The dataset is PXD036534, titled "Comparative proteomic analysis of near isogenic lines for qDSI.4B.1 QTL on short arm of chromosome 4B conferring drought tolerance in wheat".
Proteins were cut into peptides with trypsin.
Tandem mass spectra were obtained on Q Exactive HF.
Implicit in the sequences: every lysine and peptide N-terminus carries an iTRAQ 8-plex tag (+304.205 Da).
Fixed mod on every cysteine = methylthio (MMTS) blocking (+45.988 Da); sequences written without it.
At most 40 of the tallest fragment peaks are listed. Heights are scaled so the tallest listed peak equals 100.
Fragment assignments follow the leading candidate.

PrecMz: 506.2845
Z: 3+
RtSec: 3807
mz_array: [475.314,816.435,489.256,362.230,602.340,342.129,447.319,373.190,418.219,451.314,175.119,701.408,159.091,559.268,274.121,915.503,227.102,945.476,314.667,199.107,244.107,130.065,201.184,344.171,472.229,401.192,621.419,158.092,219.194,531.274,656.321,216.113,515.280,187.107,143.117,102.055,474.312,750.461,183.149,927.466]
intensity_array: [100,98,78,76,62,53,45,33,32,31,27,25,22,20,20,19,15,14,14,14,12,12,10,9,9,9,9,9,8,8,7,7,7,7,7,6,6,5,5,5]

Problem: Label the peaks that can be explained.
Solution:
m/z 175.119: y1
m/z 418.219: y3
m/z 489.256: y4
m/z 602.340: y5
m/z 945.476: y8
m/z 362.230: b1
m/z 475.314: b2
m/z 701.408: b4
m/z 816.435: b5
m/z 915.503: b6
m/z 158.092: y1-17
m/z 344.171: y2-17
m/z 401.192: y3-17
m/z 472.229: y4-17
m/z 927.466: y8-18
m/z 447.319: a2
m/z 199.107: internal PE-28
m/z 216.113: internal GW-28
m/z 227.102: internal PE
m/z 244.107: internal GW
m/z 342.129: internal PED
m/z 102.055: Imm-E
m/z 159.091: Imm-W

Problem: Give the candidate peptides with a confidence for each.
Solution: GLPEDVIAGWR 99%

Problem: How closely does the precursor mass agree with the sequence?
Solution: Against the calculated m/z of 506.2857, the error is -2.3 ppm.

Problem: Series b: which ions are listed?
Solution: b1, b2, b4, b5 and b6.

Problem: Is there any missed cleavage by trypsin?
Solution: No, none.